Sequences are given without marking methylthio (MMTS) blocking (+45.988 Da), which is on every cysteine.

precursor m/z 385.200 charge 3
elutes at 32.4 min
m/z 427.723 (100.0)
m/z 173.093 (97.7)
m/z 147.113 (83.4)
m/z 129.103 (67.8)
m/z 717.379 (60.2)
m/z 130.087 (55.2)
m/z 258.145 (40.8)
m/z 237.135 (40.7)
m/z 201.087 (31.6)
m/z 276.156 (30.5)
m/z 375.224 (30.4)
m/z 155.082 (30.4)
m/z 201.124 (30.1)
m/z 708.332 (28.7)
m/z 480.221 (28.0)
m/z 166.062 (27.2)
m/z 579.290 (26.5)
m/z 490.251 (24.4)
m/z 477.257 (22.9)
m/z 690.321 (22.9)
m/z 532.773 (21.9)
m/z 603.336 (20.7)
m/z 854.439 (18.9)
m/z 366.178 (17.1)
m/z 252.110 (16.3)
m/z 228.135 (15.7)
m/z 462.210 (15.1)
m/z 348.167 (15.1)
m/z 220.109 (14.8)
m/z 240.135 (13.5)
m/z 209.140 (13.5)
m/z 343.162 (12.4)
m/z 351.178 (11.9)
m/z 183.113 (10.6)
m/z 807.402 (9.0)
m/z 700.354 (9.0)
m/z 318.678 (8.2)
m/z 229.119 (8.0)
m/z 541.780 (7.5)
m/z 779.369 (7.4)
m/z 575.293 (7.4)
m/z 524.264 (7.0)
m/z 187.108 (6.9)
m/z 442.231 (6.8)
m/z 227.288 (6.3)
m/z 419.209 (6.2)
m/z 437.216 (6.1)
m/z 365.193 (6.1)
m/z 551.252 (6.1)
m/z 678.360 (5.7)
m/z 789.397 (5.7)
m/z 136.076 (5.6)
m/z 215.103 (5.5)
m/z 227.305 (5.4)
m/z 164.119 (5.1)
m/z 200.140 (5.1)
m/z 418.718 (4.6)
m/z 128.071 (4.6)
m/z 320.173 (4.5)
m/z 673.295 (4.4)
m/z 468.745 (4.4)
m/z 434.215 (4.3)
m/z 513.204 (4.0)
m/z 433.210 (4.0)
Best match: AEVHNLDVEK
ID confidence: very high, 99%
Theoretical neutral mass: 1152.5775 Da | Cleavages seen: 9 of 9 | Neutral mass: 1152.578 Da
Peak assignments:
* 427.723 = y7^2+
* 173.093 = a2
* 147.113 = y1
* 129.103 = y1-H2O
* 717.379 = y6
* 130.087 = y1-NH3
* 258.145 = y2-H2O
* 237.135 = internal-VH
* 201.087 = b2
* 276.156 = y2
* 375.224 = y3
* 201.124 = internal-EV-CO
* 480.221 = internal-EVHN
* 490.251 = y4
* 477.257 = y8^2+
* 532.773 = y9-H2O^2+
* 603.336 = y5
* 854.439 = y7
* 366.178 = internal-EVH
* 252.110 = internal-HN
* 228.135 = internal-NL
* 348.167 = internal-EVH-H2O
* 209.140 = internal-VH-CO
* 343.162 = internal-NLD
* 351.178 = internal-VHN
* 700.354 = y6-NH3
* 229.119 = internal-EV
* 541.780 = y9^2+
* 779.369 = b7
* 187.108 = internal-DV-CO
* 442.231 = internal-NLDV
* 419.209 = b4-H2O
* 437.216 = b4
* 365.193 = internal-HNL
* 215.103 = internal-DV
* 200.140 = internal-NL-CO
* 418.718 = y7-H2O^2+
* 468.745 = y8-NH3^2+

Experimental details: The sample under study is from Arabidopsis thaliana. Sample conditions: strain: Col-0; material: seedlings, 7-day-old; extract: streptavidin pull-down of biotinylated proteins, on-bead trypsin digest. Proteolysis was carried out with trypsin. Mass spectrometer Orbitrap Exploris 480, fragmentation HCD.